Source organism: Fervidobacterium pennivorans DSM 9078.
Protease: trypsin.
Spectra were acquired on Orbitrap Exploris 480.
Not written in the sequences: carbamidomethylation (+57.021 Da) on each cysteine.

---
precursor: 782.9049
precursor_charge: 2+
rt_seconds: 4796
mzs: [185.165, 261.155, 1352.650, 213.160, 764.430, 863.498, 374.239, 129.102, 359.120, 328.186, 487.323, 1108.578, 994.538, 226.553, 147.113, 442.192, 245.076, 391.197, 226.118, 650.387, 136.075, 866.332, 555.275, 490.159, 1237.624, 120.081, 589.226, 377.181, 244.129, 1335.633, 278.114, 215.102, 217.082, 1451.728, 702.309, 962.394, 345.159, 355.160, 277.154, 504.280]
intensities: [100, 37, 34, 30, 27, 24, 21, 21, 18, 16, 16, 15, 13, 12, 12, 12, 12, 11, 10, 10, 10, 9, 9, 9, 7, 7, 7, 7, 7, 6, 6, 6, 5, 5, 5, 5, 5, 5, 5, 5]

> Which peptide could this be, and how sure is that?
* IVDENMVNYLINK, probability 99%

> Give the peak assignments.
129.102: y1-H2O+
136.075: Imm-Y
147.113: y1+
185.165: a2+
213.160: b2+
215.102: internal VD
217.082: internal DE-CO
244.129: y2-NH3+
245.076: internal DE
261.155: y2+
277.154: internal YL
278.114: internal NY
328.186: b3+
345.159: internal NMV
359.120: internal DEN
374.239: y3+
377.181: internal VNY
391.197: internal NYL
487.323: y4+
490.159: internal DENM
504.280: internal NYLI
650.387: y5+
702.309: b6+
764.430: y6+
863.498: y7+
994.538: y8+
1108.578: y9+
1237.624: y10+
1335.633: y11-NH3+
1352.650: y11+
1451.728: y12+

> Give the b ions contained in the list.
b2, b3 and b6.

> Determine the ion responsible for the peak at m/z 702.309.
mz=702.309; ion=b6+; description=the first 6 residues (IVDENM), charge 1+